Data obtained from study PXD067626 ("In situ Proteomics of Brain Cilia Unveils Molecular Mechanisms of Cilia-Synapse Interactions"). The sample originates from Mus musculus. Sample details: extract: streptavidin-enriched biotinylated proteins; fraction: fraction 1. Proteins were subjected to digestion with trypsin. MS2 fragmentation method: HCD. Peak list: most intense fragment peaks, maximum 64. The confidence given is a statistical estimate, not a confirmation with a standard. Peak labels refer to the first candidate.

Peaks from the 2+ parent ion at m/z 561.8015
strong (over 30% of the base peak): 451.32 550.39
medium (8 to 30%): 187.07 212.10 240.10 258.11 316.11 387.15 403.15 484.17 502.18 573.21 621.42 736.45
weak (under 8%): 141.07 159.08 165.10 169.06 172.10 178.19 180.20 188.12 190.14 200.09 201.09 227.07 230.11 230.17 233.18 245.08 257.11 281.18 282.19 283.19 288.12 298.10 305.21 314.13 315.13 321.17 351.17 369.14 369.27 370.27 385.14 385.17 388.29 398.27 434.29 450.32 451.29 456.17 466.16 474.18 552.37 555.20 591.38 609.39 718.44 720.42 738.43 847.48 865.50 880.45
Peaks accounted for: 451.32: y1+ +K(+304.21), 550.39: y2+ +V, 621.42: y3+ +A, 736.45: y4+ +D, 865.50: y5+ +E, 187.07: b2+ +(+42.01)-GS, 258.11: b3+ +A, 387.15: b4+ +E, 502.18: b5+ +D, 573.21: b6+ +A, 434.29: y1-NH3+, 718.44: y4-H2O+, 847.48: y5-H2O+, 169.06: b2-H2O+, 240.10: b3-H2O+, 369.14: b4-H2O+, 484.17: b5-H2O+, 555.20: b6-H2O+, 159.08: a2+, 230.11: a3+, 474.18: a5+, 201.09: int AE, 227.07: int ED-H2O, 245.08: int ED, 288.12: int SAE, 298.10: int AED-H2O, 316.11: int AED, 403.15: int SAED, 305.21: cleaved tag
Candidate: (+42.01)-GSAEDAVK(+304.21), probability 0.99
Elemental formula: C41[13C]7H80N10[15N]2O18
Monoisotopic mass: 1121.5889 Da
Error: -0.4 ppm
Cleavages seen: 6 of 7
Taxon: Mus musculus
Measured neutral mass: 1121.588 Da
Residues the ladder does not order: G1-S2